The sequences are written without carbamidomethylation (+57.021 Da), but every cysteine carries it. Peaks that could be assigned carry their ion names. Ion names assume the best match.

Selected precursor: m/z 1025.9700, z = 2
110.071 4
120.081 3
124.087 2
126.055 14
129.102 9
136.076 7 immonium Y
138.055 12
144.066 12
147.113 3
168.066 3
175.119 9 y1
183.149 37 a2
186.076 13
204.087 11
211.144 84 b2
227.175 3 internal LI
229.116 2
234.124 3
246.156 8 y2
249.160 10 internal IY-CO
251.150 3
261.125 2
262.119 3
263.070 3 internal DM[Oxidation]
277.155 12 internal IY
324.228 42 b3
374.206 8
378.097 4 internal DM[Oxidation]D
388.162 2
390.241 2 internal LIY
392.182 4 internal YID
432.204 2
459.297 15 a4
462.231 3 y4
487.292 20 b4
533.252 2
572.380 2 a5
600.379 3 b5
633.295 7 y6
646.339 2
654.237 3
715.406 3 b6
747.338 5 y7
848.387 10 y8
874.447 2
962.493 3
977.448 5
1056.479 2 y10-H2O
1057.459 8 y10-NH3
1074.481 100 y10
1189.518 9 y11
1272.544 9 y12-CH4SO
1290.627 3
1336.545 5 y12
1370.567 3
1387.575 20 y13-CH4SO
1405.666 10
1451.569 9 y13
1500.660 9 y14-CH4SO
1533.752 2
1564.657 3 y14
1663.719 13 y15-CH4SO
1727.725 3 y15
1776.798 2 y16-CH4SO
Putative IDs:
* PLIYIDM[Oxidation]DPETNGNSEAR (prob. 99%)
Modifications: oxidation on M7
Chemical formula: C86H135N23O33S
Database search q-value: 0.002
Measured neutral mass: 2049.925 Da

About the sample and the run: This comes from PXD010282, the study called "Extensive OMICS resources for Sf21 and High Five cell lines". Organisms in this study: Spodoptera frugiperda and Trichoplusia ni. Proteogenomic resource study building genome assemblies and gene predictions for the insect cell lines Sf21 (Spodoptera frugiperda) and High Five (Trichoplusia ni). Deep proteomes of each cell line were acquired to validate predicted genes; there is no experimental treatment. Recorded for this sample: strain: Sf21; material: cells; extract: tryptic peptides, high pH reversed-phase prefractionated; method: MaxQuant Andromeda peak list, HCD FTMS. Digestion enzyme: trypsin. These are deconvoluted peaks, so an ion of higher charge, the precursor included, can appear at its 1+ m/z.